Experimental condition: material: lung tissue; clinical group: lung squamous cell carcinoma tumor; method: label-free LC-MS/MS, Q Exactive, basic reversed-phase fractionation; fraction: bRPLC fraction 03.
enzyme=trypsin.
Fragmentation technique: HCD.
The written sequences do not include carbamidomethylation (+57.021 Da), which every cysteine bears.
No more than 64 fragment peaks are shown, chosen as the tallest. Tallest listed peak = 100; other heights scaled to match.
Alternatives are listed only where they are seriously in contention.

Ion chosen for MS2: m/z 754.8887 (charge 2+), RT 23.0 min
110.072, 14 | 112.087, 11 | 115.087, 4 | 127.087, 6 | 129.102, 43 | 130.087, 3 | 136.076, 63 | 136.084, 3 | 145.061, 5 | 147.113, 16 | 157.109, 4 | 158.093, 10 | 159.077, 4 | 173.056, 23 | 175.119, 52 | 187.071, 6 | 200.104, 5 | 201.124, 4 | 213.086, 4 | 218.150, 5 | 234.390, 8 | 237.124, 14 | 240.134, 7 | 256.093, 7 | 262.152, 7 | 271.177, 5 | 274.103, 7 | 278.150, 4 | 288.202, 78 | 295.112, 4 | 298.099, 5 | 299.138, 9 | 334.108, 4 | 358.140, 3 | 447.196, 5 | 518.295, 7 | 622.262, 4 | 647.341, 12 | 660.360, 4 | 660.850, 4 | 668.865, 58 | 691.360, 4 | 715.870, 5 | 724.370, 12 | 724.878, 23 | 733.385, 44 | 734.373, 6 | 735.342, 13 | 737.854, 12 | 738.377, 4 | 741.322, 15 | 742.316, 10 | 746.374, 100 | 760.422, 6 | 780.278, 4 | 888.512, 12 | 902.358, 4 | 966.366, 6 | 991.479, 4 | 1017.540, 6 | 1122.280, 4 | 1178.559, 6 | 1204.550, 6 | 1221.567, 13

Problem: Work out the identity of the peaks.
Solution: 112.09 -> immonium R-NH3; 136.08 -> immonium Y; 145.06 -> a1; 157.11 -> y1-H2O; 158.09 -> y1-NH3; 173.06 -> b1; 175.12 -> y1; 271.18 -> y2-NH3; 288.20 -> y2; 518.30 -> y4; 647.34 -> y5; 660.36 -> y10-NH3 2+; 668.87 -> y10 2+; 746.37 -> parent-NH3 2+; 760.42 -> y6; 888.51 -> y7; 991.48 -> b7; 1017.54 -> y8; 1204.55 -> b9-NH3; 1221.57 -> b9

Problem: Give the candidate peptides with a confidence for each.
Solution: [Carbamyl]-EYREKIETELR
Match probability: 0.99

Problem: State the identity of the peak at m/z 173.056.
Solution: The annotation at m/z 173.056 is b1, which stands for the first residue (E), charge 1+.

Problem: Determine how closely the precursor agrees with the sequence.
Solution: The m/z calculates to 754.8888, so the error is -0.1 ppm.

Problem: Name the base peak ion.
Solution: Peak at m/z 746.374, assigned parent-NH3 2+: the whole peptide after loss of ammonia.